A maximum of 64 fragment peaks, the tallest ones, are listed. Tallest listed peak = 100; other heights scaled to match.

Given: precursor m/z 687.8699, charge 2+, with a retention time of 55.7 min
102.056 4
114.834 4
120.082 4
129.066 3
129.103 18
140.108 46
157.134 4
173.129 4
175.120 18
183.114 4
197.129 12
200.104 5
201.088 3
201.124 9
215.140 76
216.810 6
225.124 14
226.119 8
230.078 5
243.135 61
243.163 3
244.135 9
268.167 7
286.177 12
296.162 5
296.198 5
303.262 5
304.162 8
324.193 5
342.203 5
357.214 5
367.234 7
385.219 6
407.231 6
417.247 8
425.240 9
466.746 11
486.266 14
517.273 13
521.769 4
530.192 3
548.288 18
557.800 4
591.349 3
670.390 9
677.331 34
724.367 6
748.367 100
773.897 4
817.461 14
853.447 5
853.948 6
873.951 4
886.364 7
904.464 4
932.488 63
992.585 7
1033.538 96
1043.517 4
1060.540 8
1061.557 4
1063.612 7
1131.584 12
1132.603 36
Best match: ELVTK[Propionyl]AEMLER, 90%
Elemental formula: C59H103N15O20S
Theoretical neutral mass: 1373.7225 Da
Precursor mass error: +2.0 ppm
Explained intensity: 69%
Bond coverage: 9 of 10
Source protein: Melanoma-associated antigen 4 (MAGEA4, P43358)
Position in protein: 129-139
Taxon: Homo sapiens
Peaks accounted for: 102.06 is a1; 173.13 is int VT-CO; 175.12 is y1; 183.11 is int VT-H2O; 201.09 is int AE; 201.12 is int VT; 215.14 is a2; 225.12 is b2-H2O; 243.14 is b2; 268.17 is int TK[Propionyl]-H2O; 286.18 is int TK[Propionyl]; 304.16 is y2; 324.19 is b3-H2O; 342.20 is b3; 357.21 is int TK[Propionyl]A; 417.25 is y3; 425.24 is b4-H2O; 466.75 is y7^2; 517.27 is y8^2; 548.29 is y4; 557.80 is y9-H2O^2; 677.33 is y5; 748.37 is y6; 932.49 is y7; 1033.54 is y8; 1132.60 is y9

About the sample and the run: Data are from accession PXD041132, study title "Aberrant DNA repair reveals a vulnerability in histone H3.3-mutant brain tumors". Species sampled: Homo sapiens. Experimental condition: strain: U2OS; material: cells (histone gel bands from total extract). Peptides were generated by digestion with trypsin. Measured on Q Exactive HF (HCD).